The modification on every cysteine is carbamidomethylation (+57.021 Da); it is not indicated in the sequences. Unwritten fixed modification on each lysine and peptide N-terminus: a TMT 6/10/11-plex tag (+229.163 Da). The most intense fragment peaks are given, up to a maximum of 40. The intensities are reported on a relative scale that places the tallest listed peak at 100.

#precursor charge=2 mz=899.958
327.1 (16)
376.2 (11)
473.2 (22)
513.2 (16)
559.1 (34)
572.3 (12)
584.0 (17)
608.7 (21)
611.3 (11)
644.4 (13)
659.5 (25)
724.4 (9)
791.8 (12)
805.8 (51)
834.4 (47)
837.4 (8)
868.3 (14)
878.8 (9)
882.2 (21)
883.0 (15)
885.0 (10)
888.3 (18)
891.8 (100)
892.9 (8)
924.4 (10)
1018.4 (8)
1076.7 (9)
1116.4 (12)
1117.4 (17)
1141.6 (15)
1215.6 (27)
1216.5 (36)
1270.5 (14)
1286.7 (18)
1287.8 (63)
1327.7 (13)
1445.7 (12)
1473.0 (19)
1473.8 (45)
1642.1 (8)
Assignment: QDVSPFNVVAWHGN
Posterior probability: 99%
Chemical formula: C79[13C]4H120N21[15N]O23
Calculated mass: 1797.9001 Da
Backbone bonds with an ion: 9 of 13
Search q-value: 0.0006
Organism: Mus musculus
Interpreted peaks: y3+ = 327.1 | y4+ = 513.2 | y5+ = 584.0 | b2+ = 473.2 | b3+ = 572.3 | b4+ = 659.5 | b8+ = 1116.4 | b9+ = 1215.6 | b10+ = 1286.7 | b12++ = 805.8 | b13++ = 834.4 | p-NH3++ = 891.8

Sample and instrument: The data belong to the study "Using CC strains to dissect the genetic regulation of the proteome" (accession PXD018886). The sample derives from Mus musculus. The sample: material: liver; strain: Collaborative Cross inbred strains (mixed); mixed: 10 Collaborative Cross mice of both sexes plus pooled reference channel. Protein digestion was performed with trypsin. Mass spectrometer Orbitrap Fusion Lumos, fragmentation CID. Expect fragment mass errors of up to 0.5 m/z.